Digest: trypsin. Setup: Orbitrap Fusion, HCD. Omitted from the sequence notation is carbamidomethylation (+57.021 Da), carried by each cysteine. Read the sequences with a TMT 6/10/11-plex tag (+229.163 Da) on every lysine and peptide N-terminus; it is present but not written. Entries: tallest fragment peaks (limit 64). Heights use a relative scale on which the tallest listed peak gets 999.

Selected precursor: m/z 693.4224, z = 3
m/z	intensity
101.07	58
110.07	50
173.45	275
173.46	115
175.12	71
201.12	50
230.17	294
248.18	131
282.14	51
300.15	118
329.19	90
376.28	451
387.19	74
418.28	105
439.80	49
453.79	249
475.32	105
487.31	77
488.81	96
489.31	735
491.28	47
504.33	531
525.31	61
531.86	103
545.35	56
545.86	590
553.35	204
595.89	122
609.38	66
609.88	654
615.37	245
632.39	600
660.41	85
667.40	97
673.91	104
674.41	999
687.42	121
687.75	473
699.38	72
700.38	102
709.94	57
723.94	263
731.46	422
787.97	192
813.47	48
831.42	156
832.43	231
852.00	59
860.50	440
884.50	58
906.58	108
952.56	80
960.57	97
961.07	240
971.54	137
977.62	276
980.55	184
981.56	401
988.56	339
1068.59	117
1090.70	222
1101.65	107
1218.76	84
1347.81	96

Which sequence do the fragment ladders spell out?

Precursor at m/z 693.4224 and 3+, hence neutral mass 2077.245 Da.

y ladder (C-terminus first), start = water + proton (19.018):
y1 376.28: +357.26 = K(+229.16)
y2 504.33: +128.05 = Q
y3 632.39: +128.06 = Q
y4 731.46: +99.07 = V
y5 860.50: +129.04 = E
y6 988.56: +128.06 = Q
y7 1101.65: +113.09 = L/I
The whole peptide (MH+) lies 976.60 above the last y ion, matching an unassigned stretch

b ladder, starting at 1.007 for a proton, read from the N-terminus:
b 906.58: +905.57 = an unassigned stretch
b 977.62: +71.04 = A
b 1090.70: +113.08 = L/I
b 1218.76: +128.06 = Q
b 1347.81: +129.05 = E

These steps get as far as <gap 905.57>ALQEVQQK, leaving the gaps open. Leu and Ile weigh the same, so both are written L.

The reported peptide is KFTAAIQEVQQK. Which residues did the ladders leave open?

Gap 905.57 -> [TMT6plex]-K[TMT6plex]FTA (905.574)
Peptide mass: 2077.250 Da (calculated).

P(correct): 0.99
Peaks accounted for: y1 376.28, y2 504.33, y3 632.39, y4 731.46, y5 860.50, y6 988.56, y7 1101.65, b3^2+ 418.28, b4 906.58, b4^2+ 453.79, b5 977.62, b5^2+ 489.31, b6 1090.70, b6^2+ 545.86, b7 1218.76, b7^2+ 609.88, b8 1347.81, b8^2+ 674.41, b9^2+ 723.94, b10^2+ 787.97, b11^2+ 852.00, y2-NH3 487.31, y3-NH3 615.37, y6-NH3 971.54, prec-H2O^3+ 687.42, prec-NH3^3+ 687.75, imm(Q) 101.07, intact tag 230.17